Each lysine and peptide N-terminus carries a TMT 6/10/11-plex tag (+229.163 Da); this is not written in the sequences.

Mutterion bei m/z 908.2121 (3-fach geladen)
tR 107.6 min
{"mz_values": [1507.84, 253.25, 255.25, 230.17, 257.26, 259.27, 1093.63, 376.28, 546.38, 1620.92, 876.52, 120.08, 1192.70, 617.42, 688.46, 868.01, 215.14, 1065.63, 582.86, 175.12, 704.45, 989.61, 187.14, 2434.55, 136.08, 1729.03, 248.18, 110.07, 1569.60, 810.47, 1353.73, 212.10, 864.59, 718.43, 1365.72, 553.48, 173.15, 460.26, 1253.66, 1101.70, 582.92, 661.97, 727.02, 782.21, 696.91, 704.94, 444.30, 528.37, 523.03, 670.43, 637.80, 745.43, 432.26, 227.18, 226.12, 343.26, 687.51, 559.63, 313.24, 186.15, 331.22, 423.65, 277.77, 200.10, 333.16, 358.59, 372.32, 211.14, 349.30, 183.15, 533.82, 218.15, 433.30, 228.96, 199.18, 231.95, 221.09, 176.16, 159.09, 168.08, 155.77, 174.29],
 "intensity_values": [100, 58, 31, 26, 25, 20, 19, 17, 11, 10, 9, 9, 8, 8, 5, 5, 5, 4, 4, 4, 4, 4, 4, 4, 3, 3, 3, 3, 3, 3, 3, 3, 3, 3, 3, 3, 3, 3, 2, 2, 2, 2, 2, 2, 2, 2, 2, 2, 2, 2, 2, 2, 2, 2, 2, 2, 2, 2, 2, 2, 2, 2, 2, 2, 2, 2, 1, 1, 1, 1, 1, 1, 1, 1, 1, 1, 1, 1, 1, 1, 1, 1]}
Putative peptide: TEFKEVLSDILLGMAAGLK 99%
Modified residues: only the fixed ones | Molecular formula: C116[13C]12H215N24[15N]3O34S | Calculated monoisotopic mass: 2721.5959 Da | Bond coverage: 13 of 18 | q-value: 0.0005 | Taxon: Pisum sativum | Observed mass: 2721.614 Da
Assigned peaks: F immonium (120.08), internal IL-CO (199.18), internal AAG (200.10), internal IL (227.18), tag ion (230.17), b1 (331.22), y1 (376.28), a2 (432.26), b2 (460.26), y3-H2O (528.37), y3 (546.38), y4 (617.42), y5 (688.46), b8^2 (696.91), b9-H2O^2 (745.43), y7 (876.52), y8 (989.61), a5 (1065.63), b5 (1093.63), b6 (1192.70), b9 (1507.84), b10 (1620.92)

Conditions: The sample was sourced from Lathyrus oleraceus subsp. oleraceus. Sample details: material: seed protein isolate. Proteins were proteolysed with trypsin. Instrument: Q Exactive.